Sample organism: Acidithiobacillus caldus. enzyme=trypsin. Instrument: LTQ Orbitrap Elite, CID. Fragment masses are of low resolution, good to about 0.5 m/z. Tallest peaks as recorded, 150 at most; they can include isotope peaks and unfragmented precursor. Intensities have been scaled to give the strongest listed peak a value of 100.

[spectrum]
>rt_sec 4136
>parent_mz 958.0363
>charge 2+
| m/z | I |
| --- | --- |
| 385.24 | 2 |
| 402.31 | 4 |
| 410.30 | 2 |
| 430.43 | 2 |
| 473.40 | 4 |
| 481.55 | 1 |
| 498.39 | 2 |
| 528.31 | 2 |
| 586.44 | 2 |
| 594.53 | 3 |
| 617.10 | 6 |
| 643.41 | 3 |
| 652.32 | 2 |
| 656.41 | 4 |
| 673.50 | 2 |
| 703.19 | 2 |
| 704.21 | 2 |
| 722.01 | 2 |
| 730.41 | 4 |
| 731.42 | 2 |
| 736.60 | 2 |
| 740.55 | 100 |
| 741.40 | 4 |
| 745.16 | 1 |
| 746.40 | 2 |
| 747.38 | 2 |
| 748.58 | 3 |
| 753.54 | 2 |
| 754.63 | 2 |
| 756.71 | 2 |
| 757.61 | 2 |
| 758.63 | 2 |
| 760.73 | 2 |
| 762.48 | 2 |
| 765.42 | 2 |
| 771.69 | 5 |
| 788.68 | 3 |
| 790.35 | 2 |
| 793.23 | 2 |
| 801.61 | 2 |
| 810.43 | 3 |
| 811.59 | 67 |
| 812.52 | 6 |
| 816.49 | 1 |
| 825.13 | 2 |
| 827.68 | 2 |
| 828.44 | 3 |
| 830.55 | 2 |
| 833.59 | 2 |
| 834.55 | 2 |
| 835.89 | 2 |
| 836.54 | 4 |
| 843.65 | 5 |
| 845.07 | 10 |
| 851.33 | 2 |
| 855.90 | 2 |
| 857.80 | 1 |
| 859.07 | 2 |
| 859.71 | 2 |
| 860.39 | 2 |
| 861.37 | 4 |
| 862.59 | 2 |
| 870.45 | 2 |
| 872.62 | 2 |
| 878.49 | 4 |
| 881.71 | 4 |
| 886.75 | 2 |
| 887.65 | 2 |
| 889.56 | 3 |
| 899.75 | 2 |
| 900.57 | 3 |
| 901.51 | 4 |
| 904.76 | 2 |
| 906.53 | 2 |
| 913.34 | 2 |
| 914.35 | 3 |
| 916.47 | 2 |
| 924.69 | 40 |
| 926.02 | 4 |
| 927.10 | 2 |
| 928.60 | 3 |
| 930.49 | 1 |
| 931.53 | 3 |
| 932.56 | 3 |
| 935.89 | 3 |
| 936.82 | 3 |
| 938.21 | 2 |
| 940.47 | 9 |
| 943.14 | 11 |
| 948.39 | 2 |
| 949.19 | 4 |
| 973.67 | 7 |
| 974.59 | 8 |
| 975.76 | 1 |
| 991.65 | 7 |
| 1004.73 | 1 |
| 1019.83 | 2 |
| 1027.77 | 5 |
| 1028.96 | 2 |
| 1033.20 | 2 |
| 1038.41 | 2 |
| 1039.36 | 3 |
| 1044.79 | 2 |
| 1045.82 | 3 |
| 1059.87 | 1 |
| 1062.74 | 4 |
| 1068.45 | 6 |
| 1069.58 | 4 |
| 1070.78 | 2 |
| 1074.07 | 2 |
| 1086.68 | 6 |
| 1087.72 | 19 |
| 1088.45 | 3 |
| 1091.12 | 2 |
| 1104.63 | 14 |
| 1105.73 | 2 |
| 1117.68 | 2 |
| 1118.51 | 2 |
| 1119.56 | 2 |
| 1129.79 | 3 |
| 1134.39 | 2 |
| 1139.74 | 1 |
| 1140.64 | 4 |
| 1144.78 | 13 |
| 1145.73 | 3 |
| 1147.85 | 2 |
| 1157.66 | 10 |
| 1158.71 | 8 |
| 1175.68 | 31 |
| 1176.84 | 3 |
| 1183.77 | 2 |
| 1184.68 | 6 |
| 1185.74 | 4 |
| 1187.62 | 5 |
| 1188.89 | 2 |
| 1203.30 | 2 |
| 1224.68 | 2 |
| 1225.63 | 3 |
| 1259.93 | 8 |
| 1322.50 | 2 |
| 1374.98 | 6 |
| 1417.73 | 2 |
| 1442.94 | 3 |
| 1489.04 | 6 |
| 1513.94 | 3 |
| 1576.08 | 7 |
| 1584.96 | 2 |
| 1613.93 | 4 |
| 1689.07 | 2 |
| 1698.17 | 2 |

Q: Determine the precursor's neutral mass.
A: The expression (m/z − 1.00728) × 2 evaluates to 1914.058 Da.

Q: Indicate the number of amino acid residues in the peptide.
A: It contains 19 residues.

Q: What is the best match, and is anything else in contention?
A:
1) ILLSNDDGYLAPGLAALAK (confidence 99%)

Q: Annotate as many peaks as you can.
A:
* 402.31 = y4
* 473.40 = y5
* 656.41 = b6
* 740.55 = y8
* 741.40 = y8 M+1
* 753.54 = b7-H2O
* 810.43 = b8-H2O
* 811.59 = y9
* 812.52 = y9 M+1
* 828.44 = b8
* 845.07 = y17^2+
* 924.69 = y10
* 974.59 = b9-NH3
* 975.76 = b9-NH3 M+1
* 991.65 = b9
* 1086.68 = b10-H2O
* 1087.72 = y11
* 1104.63 = b10
* 1105.73 = b10 M+1
* 1144.78 = y12
* 1145.73 = y12 M+1
* 1157.66 = b11-H2O
* 1175.68 = b11
* 1176.84 = b11 M+1
* 1259.93 = y13
* 1442.94 = b14
* 1513.94 = b15
* 1689.07 = y17

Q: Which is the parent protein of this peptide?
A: 5'-nucleotidase SurE (surE, A0A1E7YPB1), residues 4 to 22 (shared; other genes: 1).